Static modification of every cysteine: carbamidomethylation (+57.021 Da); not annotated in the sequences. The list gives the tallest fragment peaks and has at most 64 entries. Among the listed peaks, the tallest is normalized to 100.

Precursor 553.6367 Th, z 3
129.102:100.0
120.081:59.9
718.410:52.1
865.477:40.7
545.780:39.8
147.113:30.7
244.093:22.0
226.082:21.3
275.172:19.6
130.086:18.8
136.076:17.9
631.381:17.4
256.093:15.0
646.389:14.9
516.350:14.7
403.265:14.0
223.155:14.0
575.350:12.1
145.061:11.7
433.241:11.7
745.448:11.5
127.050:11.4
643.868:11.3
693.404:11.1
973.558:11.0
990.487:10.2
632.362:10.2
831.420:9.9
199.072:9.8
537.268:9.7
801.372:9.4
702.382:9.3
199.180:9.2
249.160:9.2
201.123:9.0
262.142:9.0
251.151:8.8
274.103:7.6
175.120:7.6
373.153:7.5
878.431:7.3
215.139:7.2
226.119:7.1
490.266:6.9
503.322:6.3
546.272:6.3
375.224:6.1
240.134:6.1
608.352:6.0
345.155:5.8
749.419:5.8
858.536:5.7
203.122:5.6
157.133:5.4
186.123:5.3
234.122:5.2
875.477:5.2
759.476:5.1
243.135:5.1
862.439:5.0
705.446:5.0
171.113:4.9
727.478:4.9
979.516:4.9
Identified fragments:
147.11 → y(1) +K
262.14 → y(2) +D
375.22 → y(3) +I
503.32 → y(4) +K
632.36 → y(5) +E
745.45 → y(6) +L
858.54 → y(7) +I
973.56 → y(8) +D
608.35 → y(10)++ +NK
643.87 → y(11)++ +A
693.40 → y(12)++ +V
145.06 → b(2) +GS
274.10 → b(3) +E
801.37 → b(8)
129.10 → y(1)-H2O
130.09 → y(1)-NH3
749.42 → y(13)-NH3++
127.05 → b(2)-H2O
256.09 → b(3)-H2O
ID: GSEVANKDILEKIDK
Certainty: 99%
Molecular formula: C71H123N19O26; Calculated mass: 1657.8887 Da; Precursor error: -0.2 ppm; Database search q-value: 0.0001; Organism: Fervidobacterium pennivorans; Observed mass: 1657.888 Da; Stretches of unproven order: G1-S2, N6-K7

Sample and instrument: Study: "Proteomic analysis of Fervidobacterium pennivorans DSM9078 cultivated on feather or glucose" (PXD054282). The sample comes from Fervidobacterium pennivorans DSM 9078. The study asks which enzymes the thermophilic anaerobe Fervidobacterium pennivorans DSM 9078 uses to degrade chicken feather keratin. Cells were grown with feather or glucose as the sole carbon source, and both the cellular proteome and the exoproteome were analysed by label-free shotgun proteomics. Protein cleavage by trypsin. The measurements were made on Orbitrap Exploris 480.